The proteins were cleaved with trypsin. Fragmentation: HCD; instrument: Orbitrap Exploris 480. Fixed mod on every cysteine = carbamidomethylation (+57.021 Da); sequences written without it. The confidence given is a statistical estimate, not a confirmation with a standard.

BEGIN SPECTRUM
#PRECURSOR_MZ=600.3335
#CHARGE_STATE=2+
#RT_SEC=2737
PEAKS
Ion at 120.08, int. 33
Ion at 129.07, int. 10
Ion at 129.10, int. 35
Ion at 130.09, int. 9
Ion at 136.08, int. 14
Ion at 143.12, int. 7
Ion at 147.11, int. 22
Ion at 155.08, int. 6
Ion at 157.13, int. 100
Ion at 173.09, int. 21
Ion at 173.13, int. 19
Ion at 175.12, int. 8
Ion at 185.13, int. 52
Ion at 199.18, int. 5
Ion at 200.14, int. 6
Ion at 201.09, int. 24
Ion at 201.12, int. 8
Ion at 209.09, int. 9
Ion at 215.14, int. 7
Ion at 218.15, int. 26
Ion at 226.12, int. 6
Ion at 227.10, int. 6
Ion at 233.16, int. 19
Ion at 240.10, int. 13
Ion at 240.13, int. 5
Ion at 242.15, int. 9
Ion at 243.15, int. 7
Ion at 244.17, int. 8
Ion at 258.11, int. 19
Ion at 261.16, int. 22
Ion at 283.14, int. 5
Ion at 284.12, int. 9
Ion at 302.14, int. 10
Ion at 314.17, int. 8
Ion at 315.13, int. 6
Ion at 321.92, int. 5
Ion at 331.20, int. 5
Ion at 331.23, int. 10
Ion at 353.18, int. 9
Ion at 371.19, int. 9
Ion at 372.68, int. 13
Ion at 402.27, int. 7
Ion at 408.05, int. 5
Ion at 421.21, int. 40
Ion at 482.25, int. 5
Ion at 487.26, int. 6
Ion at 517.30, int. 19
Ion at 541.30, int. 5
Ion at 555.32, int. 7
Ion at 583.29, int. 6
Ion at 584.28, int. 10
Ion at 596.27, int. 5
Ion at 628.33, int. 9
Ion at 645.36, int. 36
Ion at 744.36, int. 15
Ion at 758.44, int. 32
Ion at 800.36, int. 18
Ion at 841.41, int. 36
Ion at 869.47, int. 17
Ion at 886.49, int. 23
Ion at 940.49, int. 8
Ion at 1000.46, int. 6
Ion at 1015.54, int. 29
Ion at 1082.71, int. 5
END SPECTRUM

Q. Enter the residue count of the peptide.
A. 11 residues.

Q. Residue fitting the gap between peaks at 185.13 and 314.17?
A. Observed difference: 129.04. Matching residue: glutamate (E). Residue mass: 129.04.

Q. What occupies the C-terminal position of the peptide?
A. Lysine (K).

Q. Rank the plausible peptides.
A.
1. ALEQLQDAIAK (prob. 99%)

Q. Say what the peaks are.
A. y1 (147.11) | y2 (218.15) | y3 (331.23) | y4 (402.27) | y5 (517.30) | y6 (645.36) | y7 (758.44) | y8 (886.49) | y9 (1015.54) | b2 (185.13) | b3 (314.17) | y1-H2O (129.10) | y1-NH3 (130.09) | y2-H2O (200.14) | y2-NH3 (201.12) | y6-NH3 (628.33) | y8-NH3 (869.47) | a2 (157.13) | int EQ-H2O (240.10) | int QL (242.15) | int EQ (258.11) | int QDA (315.13) | int LEQ-H2O (353.18) | int LEQ (371.19)

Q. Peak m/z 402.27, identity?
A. The ion y4 accounts for m/z 402.27: the last 4 residues (AIAK), charge 1+.

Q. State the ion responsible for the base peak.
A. The ion a2 accounts for m/z 157.13: the first 2 residues (AL), charge 1+, minus CO.

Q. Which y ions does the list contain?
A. y1, y2, y3, y4, y5, y6, y7, y8 and y9.